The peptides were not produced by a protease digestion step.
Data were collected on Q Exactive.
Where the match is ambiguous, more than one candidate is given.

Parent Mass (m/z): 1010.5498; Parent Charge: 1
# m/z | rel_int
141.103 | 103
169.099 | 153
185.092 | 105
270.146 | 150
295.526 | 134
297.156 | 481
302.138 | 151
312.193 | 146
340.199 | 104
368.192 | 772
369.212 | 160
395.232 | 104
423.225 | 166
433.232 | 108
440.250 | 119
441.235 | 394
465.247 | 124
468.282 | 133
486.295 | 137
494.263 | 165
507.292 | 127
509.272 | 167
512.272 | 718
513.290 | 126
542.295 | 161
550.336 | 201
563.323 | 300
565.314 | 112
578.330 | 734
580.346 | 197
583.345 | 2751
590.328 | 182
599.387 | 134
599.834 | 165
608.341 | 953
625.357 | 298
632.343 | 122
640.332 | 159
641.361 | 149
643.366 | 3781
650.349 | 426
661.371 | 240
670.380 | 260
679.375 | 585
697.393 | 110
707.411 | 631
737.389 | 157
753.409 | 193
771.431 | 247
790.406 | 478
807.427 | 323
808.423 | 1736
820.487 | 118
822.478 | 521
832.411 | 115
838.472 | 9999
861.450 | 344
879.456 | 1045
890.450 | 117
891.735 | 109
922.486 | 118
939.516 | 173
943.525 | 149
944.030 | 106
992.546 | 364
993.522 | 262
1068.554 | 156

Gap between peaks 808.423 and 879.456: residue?
Gap of 71.033 observed, consistent with residue mass 71.037 for alanine (A).

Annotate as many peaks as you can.
433.232: y4, 643.366: y6 +PL, 771.431: y7 +Q, 939.516: y9 +PA, 169.099: b2 +AP, 368.192: b4 +AQ, 465.247: b5 +P, 578.330: b6 +L, 679.375: b7 +T, 808.423: b8 +E, 879.456: b9 +A, 625.357: y6-H2O, 753.409: y7-H2O, 922.486: y9-NH3, 661.371: b7-H2O, 790.406: b8-H2O, 861.450: b9-H2O, 141.103: a2, 340.199: a4, 550.336: a6, 992.546: parent-H2O, 993.522: parent-NH3, 297.156: internal PAQ, 302.138: internal TEA, 312.193: internal PLT, 440.250: internal QPLT, 441.235: internal PLTE, 507.292: internal PAQPL, 512.272: internal PLTEA, 608.341: internal PAQPLT

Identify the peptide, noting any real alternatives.
APAQPLTEAL
Confidence: very strong

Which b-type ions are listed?
b2, b4, b5, b6, b7, b8 and b9.

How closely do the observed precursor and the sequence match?
Theoretical m/z = 1010.5517, thus error = -1.9 ppm.

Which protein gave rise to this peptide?
Integrator complex assembly factor BRAT1 (BRAT1, Q6PJG6), residues 683 to 692.

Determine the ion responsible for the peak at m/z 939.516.
At m/z 939.516: y9, corresponding to the last 9 residues (PAQPLTEAL), charge 1+.